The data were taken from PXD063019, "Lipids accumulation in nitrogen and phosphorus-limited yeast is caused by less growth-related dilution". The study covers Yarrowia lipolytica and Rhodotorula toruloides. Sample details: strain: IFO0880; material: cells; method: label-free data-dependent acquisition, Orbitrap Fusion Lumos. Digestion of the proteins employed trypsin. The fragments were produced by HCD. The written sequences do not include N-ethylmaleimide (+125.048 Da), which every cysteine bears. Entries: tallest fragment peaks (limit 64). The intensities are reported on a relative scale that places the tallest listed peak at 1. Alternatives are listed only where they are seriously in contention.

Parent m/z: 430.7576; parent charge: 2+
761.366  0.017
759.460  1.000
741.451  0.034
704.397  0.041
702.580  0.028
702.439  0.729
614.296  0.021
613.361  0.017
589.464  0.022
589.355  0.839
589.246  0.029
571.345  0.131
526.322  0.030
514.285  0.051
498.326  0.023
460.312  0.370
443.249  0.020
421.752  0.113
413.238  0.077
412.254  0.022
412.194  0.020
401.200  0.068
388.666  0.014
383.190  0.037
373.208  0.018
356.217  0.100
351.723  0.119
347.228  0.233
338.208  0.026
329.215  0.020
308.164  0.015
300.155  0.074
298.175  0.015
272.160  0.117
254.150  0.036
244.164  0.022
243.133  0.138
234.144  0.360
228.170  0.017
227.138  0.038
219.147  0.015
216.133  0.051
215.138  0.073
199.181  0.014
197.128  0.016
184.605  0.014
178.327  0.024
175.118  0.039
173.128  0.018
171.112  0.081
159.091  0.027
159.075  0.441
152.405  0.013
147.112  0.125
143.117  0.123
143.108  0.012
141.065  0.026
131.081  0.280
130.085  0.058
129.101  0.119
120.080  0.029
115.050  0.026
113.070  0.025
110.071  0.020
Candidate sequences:
* TGLELLSK | very high, 99%
Modifications: none
Formula: C38H69N9O13
Precursor mass error: -1.0 ppm
Bond coverage: 7 of 7
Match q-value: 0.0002
Source protein: 26S proteasome subunit RPN7-domain containing protein (FGENESH: predicted gene_17.28, A0A0K3CNX9)
Protein positions: 355-362
Precursor neutral mass: 859.501 Da
Peak labels:
129.101,y1-H2O+
130.085,y1-NH3+
131.081,a2+
141.065,b2-H2O+
143.117,int(GL-CO)
147.112,y1+
159.075,b2+
171.112,int(GL)
215.138,int(LE-CO)
216.133,y2-H2O+
234.144,y2+
243.133,int(LE)
244.164,a3+
254.150,b3-H2O+
272.160,b3+
300.155,int(GLE)
329.215,y3-H2O+
338.208,int(LEL-H2O)
347.228,y3+
351.723,y6++
356.217,int(LEL)
373.208,a4+
383.190,b4-H2O+
401.200,b4+
413.238,int(GLEL)
421.752,precursor-H2O++
443.249,int(ELLS)
460.312,y4+
514.285,b5+
571.345,y5-H2O+
589.355,y5+
702.439,y6+
741.451,y7-H2O+
759.460,y7+